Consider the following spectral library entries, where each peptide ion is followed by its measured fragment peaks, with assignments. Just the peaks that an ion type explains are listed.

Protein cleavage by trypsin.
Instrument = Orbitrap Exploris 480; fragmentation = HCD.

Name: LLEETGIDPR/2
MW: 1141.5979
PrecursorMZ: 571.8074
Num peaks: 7
175.118 9 y1
199.180 48 a2
227.175 22 b2
272.171 100 y2
658.355 11 y6
787.392 11 y7
916.435 31 y8
Certainty: 99%